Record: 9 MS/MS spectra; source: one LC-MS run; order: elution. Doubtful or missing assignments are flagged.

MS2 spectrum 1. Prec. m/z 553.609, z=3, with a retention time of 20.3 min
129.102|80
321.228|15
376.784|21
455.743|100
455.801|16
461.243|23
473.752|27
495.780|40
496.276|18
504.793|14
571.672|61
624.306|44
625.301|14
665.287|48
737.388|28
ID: RYESEKELYNATR
Confidence in the match: 90%
Backbone bonds with an ion: 4 of 12
Fragment matches:
- y4, 461.243
- y5 +Y, 624.306
- y6 +L, 737.388
- b5, 665.287

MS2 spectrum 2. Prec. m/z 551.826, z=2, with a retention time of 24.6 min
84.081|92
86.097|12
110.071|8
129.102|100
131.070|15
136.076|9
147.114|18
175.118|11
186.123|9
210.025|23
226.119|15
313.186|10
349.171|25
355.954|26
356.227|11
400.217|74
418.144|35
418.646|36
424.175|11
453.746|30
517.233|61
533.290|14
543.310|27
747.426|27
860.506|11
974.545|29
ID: KNITLAISDK
Confidence in the match: 99%
Backbone bonds with an ion: 6 of 9
Fragment matches:
- y1 +K, 147.114
- y3 +SD, 349.171
- y5 +AI, 533.290
- y7 +TL, 747.426
- y8 +I, 860.506
- y9 +N, 974.545
- b3 +KNI, 356.227
- y1-H2O, 129.102
- b2-NH3, 226.119
- parent-NH3^2, 543.310
- imm. K-NH3, 84.081
- imm. L/I, 86.097

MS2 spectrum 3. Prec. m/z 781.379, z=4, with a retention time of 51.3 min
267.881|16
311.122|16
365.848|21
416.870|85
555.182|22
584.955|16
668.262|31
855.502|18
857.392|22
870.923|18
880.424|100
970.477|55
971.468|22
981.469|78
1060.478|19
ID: KAIENGDEIPKGEPFDSNSITPGTEFMAK
Confidence in the match: 60%
Fragment matches:
- y8, 880.424
- y9 +T, 981.469
- b8, 857.392
- b9 +I, 970.477
- b16^2, 870.923
- b18^2 +SN, 971.468

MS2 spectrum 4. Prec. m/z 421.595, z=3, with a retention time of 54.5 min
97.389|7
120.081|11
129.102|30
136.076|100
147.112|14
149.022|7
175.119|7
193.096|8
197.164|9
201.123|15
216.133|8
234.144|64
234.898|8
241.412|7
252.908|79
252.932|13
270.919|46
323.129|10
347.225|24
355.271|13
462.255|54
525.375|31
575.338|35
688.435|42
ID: KLLLGYLDISK
Confidence in the match: 99%
Backbone bonds with an ion: 7 of 10
Fragment matches:
- y1 +K, 147.112
- y2 +S, 234.144
- y3 +I, 347.225
- y4 +D, 462.255
- y5 +L, 575.338
- b3 +KLL, 355.271
- b5 +LG, 525.375
- b6 +Y, 688.435
- y1-H2O, 129.102
- y2-H2O, 216.133
- internal IS, 201.123
- imm. Y, 136.076

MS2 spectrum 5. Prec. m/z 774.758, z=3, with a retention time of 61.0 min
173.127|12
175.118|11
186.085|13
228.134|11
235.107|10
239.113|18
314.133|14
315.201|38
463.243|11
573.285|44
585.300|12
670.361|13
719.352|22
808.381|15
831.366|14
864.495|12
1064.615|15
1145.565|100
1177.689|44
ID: KSPPLNLNISLPTDLTSTDPAK
Confidence in the match: 60%
Fragment matches:
- y3 +PAK, 315.201
- y7, 719.352
- y11, 1145.565
- y11^2, 573.285
- b8, 864.495
- b10 +IS, 1064.615
- b11 +L, 1177.689
- internal LN, 228.134
- internal PTD, 314.133

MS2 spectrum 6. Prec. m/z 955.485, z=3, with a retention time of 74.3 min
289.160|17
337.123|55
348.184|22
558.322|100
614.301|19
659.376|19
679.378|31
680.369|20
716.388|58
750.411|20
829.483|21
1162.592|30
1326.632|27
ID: HSIDLIASENFTSTSVFDALGTPLSNK
Confidence in the match: 90%
Backbone bonds with an ion: 9 of 26
Fragment matches:
- y3 +SNK, 348.184
- y5 +PL, 558.322
- y6 +T, 659.376
- y7 +G, 716.388
- y8 +L, 829.483
- y11 +FDA, 1162.592
- b6, 679.378
- b7 +A, 750.411
- b11^2, 614.301

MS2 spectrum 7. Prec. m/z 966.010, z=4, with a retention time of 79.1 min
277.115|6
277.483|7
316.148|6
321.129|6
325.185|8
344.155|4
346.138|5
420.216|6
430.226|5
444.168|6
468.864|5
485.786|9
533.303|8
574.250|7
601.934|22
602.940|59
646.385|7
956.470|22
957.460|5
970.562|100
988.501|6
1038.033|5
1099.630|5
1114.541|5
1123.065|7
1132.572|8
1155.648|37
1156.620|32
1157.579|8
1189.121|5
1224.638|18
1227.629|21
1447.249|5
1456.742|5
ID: [Acetyl]-ASNEVLVLRGTLEGHNGWVTSLATSAGQPNLLLSASR
Confidence in the match: 60%
Fragment matches:
- y4, 420.216
- y5 +L, 533.303
- y6 +L, 646.385
- y9 +PNL, 970.562
- y9^2, 485.786
- y11 +GQ, 1155.648
- b4, 444.168
- b18^2, 988.501
- b19^2 +V, 1038.033
- b21-H2O^2, 1123.065
- internal PNL, 325.185
- internal SAGQ, 344.155

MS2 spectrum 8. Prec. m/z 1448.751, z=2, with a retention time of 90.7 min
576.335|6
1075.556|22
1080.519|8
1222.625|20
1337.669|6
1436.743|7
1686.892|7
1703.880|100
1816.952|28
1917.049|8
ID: GGLTYNDFLVLPGLVDFPSSEVSLQTK
Confidence in the match: 90%
Backbone bonds with an ion: 7 of 26
Fragment matches:
- y5, 576.335
- y10, 1075.556
- y11 +F, 1222.625
- y12 +D, 1337.669
- y13 +V, 1436.743
- y16 +PGL, 1703.880
- y17 +L, 1816.952
- b10, 1080.519
- y16-NH3, 1686.892

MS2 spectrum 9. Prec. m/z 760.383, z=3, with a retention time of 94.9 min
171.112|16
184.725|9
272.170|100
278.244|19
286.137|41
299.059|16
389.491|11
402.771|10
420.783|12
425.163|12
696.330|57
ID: GLDIPAVDWIIQFDPPDDPR
Confidence in the match: 60%
Fragment matches:
- y2 +PR, 272.170
- y6, 696.330
- b2 +GL, 171.112
- b3 +D, 286.137

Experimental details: This sample is of Saccharomyces cerevisiae origin. Recorded for this sample: strain: BY4741; material: cells; genotype: NAT3-protein A tagged; treatment: bait Nat3p (NatB); extract: IgG affinity purification of translating ribosomes (sel-TRAP). Proteolytic enzyme: trypsin. The spectra come from Q Exactive, and fragmentation was by HCD.